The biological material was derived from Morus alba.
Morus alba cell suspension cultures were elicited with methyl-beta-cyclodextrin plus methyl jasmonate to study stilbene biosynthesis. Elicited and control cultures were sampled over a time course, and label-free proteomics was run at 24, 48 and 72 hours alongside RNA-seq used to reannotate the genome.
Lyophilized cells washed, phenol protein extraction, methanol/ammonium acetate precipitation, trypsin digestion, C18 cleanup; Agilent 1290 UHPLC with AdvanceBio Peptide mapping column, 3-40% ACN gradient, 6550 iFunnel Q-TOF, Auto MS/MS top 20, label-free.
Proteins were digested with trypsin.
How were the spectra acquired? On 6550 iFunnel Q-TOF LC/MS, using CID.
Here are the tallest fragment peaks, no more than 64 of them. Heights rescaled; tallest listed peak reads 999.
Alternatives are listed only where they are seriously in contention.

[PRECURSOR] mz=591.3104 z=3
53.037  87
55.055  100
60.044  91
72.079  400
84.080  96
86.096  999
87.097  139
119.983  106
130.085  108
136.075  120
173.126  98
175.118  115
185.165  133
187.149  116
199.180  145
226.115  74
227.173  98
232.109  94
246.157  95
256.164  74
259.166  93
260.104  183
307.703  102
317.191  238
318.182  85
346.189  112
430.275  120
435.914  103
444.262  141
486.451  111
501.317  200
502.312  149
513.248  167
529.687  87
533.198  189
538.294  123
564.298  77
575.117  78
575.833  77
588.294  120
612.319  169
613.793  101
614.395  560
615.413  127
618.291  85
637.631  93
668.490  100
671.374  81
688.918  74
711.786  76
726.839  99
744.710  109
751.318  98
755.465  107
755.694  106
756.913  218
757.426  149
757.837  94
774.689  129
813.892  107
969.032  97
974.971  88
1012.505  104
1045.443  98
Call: VC(cam)PGVVSC(cam)ADILAIAAR
Confidence in the match: 99%
Cleavages seen: 10 of 16
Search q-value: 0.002
Protein: Peroxidase (L484_002213, W9QCN8)
Cleavage: one end was not made by the enzyme
Order not shown by the fragments: V1-C2, P3-V5, S7-D10
Peaks accounted for:
60.044: S immonium
72.079: V immonium
86.096: L/I immonium
175.118: y1
199.180: int(IL-CO)
227.173: int(IL)
232.109: a2
246.157: y2
256.164: int(GVV)
260.104: b2
307.703: y6^2
317.191: y3
430.275: y4
501.317: y5
513.248: b5
612.319: b6
614.395: y6
671.374: y13-NH3^2
756.913: y15^2
1045.443: b10